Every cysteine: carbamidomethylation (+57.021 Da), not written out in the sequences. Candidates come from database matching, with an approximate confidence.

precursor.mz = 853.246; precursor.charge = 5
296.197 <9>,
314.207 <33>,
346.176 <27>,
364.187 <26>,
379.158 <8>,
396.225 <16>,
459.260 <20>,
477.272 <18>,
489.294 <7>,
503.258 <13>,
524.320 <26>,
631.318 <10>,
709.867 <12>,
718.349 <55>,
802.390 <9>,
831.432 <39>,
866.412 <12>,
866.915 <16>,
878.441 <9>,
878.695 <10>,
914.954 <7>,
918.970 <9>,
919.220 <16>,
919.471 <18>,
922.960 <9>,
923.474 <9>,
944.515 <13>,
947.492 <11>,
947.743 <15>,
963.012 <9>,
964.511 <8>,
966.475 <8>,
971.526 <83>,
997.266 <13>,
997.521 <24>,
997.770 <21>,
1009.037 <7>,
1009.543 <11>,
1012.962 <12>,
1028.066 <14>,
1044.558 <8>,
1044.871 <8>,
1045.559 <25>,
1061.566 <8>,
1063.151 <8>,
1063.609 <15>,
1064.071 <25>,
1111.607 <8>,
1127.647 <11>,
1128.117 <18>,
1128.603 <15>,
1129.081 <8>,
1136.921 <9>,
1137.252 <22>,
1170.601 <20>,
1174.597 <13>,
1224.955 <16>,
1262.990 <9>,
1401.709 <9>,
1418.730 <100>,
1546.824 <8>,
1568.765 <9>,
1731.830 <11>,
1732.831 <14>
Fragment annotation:
y5+ 503.26
y6+ 631.32
y7+ 718.35
y8+ 831.43
y9+ 944.52
y10+ 1045.56
y11+ 1174.60
y13+ 1418.73
y13++ 709.87
y14+ 1546.82
y18++ 971.53
y19++ 1028.07
y29+++ 1044.56
y31+++ 1136.92
y32+++ 1170.60
y33+++ 1224.96
b3+ 364.19
b4+ 477.27
y13-NH3+ 1401.71
y18-NH3++ 963.01
b3-H2O+ 346.18
b4-H2O+ 459.26
int ISL-H2O 296.20
int ISL 314.21
int YTN 379.16
int LPGQ 396.23
int PGQLK 524.32
y31+++ isotope 1137.25
Candidate: YISLIYTNYEAGKDDYVKALPGQLKPFETLLSQNQGGK - 0.90
PTMs: none
Explained intensity: 61%
Bond coverage: 17 of 37
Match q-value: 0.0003
Organism: Homo sapiens
Measured neutral mass: 4261.194 Da
Order not shown by the fragments: Y1-S3, N8-Y9, E10-A19, P21-L24, P26-F27, N34-K38

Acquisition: This sample is of Homo sapiens origin. Sample details: material: cell lysate GST pull-down; extract: GST affinity purification, tryptic peptides. For digestion, trypsin was used. Peptides were fragmented with HCD and the spectra were recorded on Q Exactive.